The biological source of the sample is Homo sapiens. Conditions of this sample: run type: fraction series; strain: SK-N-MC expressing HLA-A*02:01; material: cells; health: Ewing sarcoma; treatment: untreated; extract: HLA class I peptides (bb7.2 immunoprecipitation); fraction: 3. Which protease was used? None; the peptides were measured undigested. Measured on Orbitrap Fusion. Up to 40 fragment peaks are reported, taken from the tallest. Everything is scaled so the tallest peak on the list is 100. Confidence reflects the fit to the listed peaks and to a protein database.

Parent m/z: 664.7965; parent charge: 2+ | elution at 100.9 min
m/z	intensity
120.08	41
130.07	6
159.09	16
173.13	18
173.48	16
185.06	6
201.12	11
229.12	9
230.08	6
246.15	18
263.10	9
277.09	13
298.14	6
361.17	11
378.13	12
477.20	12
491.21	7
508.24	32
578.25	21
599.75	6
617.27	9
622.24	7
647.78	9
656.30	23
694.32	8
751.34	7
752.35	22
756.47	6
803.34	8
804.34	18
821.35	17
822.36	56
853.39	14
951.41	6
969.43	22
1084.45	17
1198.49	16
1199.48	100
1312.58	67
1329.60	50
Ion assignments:
imm F 120.08
y4 508.24
b5 578.25
a2 173.13
y2 246.15
b7 821.35
imm W 159.09
int(M(ox)ET) 378.13
b4 477.20
b2 201.12
y3 361.17
y2-NH3 229.12
b6-H2O 617.27
b7-H2O 803.34
y5 694.32
y6 751.34
y4-NH3 491.21
Proposed peptide: SLM(ox)ETGWFDNL
Probability correct: 99%
Not ruled out: nothing close
Mods: oxidation on M3 | Intensity explained: 34% | Bonds covered: 7 of 10 | Taxon: Homo sapiens | Observed mass: 1327.578 Da